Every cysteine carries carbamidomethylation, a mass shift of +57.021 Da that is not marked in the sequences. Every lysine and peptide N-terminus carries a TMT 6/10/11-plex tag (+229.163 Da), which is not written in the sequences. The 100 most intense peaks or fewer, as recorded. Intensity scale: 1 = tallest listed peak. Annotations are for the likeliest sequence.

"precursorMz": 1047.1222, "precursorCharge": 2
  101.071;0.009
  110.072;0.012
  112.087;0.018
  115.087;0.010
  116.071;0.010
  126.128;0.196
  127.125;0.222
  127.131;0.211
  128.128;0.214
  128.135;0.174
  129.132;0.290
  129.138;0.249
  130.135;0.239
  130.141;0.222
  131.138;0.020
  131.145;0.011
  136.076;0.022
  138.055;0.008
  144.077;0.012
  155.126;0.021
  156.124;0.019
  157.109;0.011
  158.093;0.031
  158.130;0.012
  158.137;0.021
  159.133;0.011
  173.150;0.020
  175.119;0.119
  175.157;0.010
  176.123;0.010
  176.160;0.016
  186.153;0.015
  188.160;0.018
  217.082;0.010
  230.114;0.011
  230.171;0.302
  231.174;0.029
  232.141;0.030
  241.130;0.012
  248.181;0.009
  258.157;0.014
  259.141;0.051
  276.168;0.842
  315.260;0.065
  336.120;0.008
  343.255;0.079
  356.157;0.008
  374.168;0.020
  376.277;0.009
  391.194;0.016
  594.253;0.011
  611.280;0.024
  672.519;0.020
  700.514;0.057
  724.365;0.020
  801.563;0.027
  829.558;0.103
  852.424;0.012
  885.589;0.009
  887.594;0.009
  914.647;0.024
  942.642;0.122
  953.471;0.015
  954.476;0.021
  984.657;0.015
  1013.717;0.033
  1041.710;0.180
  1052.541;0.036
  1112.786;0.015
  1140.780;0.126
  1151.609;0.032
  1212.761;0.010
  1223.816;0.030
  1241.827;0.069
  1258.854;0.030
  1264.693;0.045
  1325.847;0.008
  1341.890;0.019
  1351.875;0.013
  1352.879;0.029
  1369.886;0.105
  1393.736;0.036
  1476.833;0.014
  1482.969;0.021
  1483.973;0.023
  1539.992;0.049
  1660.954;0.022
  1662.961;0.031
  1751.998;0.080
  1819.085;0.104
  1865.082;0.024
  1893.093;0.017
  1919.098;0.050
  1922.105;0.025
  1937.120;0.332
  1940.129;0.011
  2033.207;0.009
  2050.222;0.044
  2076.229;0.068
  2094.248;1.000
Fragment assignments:
| m/z | ion |
|---|---|
| 276.168 | y2 |
| 230.171 | cleaved tag |
| 129.132 | tag reporter |
| 129.138 | tag reporter |
| 130.135 | tag reporter |
| 130.141 | tag reporter |
| 127.125 | tag reporter |
| 128.128 | tag reporter |
| 127.131 | tag reporter |
| 126.128 | tag reporter |
| 1041.710 | b5 |
| 128.135 | tag reporter |
| 1140.780 | b6 |
| 942.642 | b4 |
| 175.119 | y1 |
| 1369.886 | b8 |
| 829.558 | b3 |
| 343.255 | b1 |
| 1241.827 | b7 |
| 315.260 | a1 |
| 700.514 | b2 |
| 259.141 | y2-NH3 |
| 1539.992 | b10 |
| 1264.693 | y11 |
| 1393.736 | y12 |
| 1052.541 | y9 |
| 1013.717 | a5 |
| 1151.609 | y10 |
| 158.093 | y1-NH3 |
| 1223.816 | b7-H2O |
| 231.174 | cleaved tag 13C |
| 801.563 | a3 |
| 611.280 | y5 |
| 914.647 | a4 |
| 1483.973 | b9 13C |
| 136.076 | imm Y |
| 1482.969 | b9 |
| 131.138 | tag reporter |
| 672.519 | a2 |
| 374.168 | y3-NH3 |
| 724.365 | y6 |
| 1341.890 | a8 |
| 112.087 | imm R-NH3 |
| 391.194 | y3 |
| 953.471 | y8 |
| 1112.786 | a6 |
| 258.157 | y2-H2O |
| 1351.875 | b8-H2O |
| 852.424 | y7 |
| 157.109 | y1-H2O |
| 230.114 | internal-TQ |
| 131.145 | tag reporter |
| 594.253 | y5-NH3 |
| 217.082 | internal-DT |
| 176.123 | y1 13C |
| 101.071 | imm Q |
| 336.120 | internal-GYD |
Top candidate: IKELVVTQLGYDTR
Posterior probability: 0.99
Elemental formula: C89[13C]8H163N21[15N]2O27
Explained intensity: 69%
Bond coverage: 13 of 13
Source protein: ATP-dependent 6-phosphofructokinase, platelet type (PFKP, Q01813)
Protein positions: 288-301
Observed mass: 2092.230 Da
Residues the ladder does not order: none

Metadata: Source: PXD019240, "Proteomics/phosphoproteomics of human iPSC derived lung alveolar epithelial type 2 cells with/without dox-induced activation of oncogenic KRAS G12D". The sample is from Homo sapiens. Experimental condition: strain: iPSC line with NKX2-1 GFP and SFTPC tdTomato reporters; material: iPSC-derived alveolar epithelial type 2 cells; genotype: doxycycline-inducible KRAS G12D in AAVS1; extract: whole proteome; tmt mix: doxycycline vs vehicle. Proteins were cut into peptides with trypsin. Measurements were performed with Q Exactive HF-X as the instrument. Note that fragments of known charge are reported as if singly charged.